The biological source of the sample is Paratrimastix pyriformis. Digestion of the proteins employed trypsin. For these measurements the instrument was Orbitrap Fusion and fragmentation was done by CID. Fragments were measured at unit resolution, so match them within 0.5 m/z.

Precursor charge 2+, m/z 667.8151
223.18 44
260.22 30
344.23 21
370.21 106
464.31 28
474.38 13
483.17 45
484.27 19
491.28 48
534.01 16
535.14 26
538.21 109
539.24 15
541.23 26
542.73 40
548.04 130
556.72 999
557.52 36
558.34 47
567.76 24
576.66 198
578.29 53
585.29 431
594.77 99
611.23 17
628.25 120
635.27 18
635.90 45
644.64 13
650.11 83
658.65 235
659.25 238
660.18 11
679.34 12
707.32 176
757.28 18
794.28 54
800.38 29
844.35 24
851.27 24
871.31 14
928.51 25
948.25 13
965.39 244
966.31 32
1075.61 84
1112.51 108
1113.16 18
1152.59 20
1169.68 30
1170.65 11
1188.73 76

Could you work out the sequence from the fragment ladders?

At charge 2+, a precursor m/z of 667.8151 gives a neutral mass of 1333.616 Da.

y fragments, read from the C-terminus, starting with one water and one proton (19.018):
y2 223.18: +204.16 = possibly F + G, or G + M(+15.99) (order not shown)
y3 370.21: +147.03 = F
y5 541.23: +171.02 = possibly G + N (order not shown)
y6 628.25: +87.02 = S
y8 844.35: +216.10 = possibly D + T, or E + S (order not shown)
From the end of the y ladder to the whole peptide (MH+): 490.27 = possibly C(+57.02) + T, or F + N, or M(+15.99) + N, after taking off the terminal +229.16 (order not shown)

b ladder, read from the N-terminal end, beginning with a proton (1.007):
b1 344.23: +343.22 = N with the terminal +229.16
b2 491.28: +147.05 = F
b3 578.29: +87.01 = S
b4 707.32: +129.03 = E
b5 794.28: +86.96 = S
b6 851.27: +56.99 = G
b7 965.39: +114.12 = N
b8 1112.51: +147.12 = F
b9 1169.68: +57.17 = G
From the final b ion to the whole peptide (MH+ minus water): 146.93 = F

Peptide: [+229.1629]-NFSESGNFGF | calculated mass: 1333.614 Da.

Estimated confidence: 0.99
Fragment annotation: 223.18 -> y2, 344.23 -> b1, 370.21 -> y3, 491.28 -> b2, 541.23 -> y5, 578.29 -> b3, 628.25 -> y6, 658.65 -> prec-H2O^2, 707.32 -> b4, 794.28 -> b5, 844.35 -> y8, 851.27 -> b6, 965.39 -> b7, 966.31 -> b7 M+1, 1112.51 -> b8, 1169.68 -> b9, 1170.65 -> b9 M+1